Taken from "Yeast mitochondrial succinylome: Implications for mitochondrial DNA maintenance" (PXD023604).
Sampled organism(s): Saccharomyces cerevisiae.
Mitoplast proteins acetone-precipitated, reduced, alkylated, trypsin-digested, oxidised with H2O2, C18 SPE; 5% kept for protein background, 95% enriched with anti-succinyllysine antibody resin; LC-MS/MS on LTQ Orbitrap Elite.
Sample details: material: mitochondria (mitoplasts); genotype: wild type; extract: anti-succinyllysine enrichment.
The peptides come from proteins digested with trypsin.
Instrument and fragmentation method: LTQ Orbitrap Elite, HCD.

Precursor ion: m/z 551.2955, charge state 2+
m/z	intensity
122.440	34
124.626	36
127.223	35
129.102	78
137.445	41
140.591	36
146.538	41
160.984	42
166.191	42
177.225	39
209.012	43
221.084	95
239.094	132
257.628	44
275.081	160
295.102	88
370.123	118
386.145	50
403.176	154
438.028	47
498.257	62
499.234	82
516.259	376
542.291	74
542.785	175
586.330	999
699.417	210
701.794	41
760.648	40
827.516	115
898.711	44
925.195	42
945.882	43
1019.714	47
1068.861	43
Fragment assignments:
- y5, 586.330
- y6, 699.417
- y7, 827.516
- b2, 275.081
- b3, 403.176
- b4, 516.259
- b3-NH3, 386.145
- b4-NH3, 499.234
- precursor-H2O 2+, 542.291
- precursor-NH3 2+, 542.785
Best candidate: C[Carbamidomethyl]NKIPVSQR
Estimated probability: 90%
Could also be: none
Mods: carbamidomethylation on C1
Share of listed intensity explained: 64%
Backbone bonds with an ion: 3 of 8
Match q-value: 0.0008
From protein: 2-isopropylmalate synthase (LEU4, P06208)
Protein positions: 345-353
Species: Saccharomyces cerevisiae
Precursor neutral mass: 1100.576 Da